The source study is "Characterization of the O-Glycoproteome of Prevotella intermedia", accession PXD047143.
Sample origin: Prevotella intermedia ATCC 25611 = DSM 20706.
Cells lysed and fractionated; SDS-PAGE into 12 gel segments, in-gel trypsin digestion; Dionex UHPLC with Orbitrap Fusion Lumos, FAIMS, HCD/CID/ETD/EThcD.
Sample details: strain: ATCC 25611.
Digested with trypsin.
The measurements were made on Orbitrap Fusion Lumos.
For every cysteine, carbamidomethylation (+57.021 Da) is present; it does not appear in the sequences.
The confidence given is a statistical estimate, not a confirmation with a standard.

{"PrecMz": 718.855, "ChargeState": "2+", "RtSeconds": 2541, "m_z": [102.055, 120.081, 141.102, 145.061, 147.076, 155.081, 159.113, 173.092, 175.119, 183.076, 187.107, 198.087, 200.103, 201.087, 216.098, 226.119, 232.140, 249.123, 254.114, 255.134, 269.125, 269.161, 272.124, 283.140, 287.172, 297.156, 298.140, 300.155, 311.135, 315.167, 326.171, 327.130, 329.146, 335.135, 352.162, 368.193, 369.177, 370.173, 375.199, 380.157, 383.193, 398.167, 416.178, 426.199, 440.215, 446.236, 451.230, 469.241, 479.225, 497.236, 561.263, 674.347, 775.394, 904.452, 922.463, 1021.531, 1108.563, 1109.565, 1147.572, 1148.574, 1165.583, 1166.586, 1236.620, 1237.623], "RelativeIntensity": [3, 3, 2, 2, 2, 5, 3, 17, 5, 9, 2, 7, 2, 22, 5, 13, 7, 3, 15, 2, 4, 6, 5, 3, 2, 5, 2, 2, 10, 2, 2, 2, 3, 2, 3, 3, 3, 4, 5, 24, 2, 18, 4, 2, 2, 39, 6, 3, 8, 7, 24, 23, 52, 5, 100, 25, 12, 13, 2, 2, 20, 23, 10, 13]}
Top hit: EAQSDLTLFEQR
Assignment confidence: good
PTMs: none | Formula: C61H97N17O23 | Calculated mass: 1435.6943 Da | Matched intensity: 26% | Protein match: DNA methylase (PI172_2463, A0AAD1F8N2) | Location: 280-291 | Taxon: Prevotella intermedia | Neutral mass: 1435.695 Da | Residues the ladder does not order: E1-A2, D5-Q11
Fragment ions: 1021.53 is y8 | 201.09 is b2 | 398.17 is b4-H2O | 173.09 is a2 | 1109.57 is y9 isotope | 1237.62 is y10 isotope | 1108.56 is y9 | 311.14 is b3-H2O | 1236.62 is y10 | 183.08 is b2-H2O | 175.12 is y1 | 416.18 is b4 | 120.08 is imm. F | 329.15 is b3 | 102.06 is a1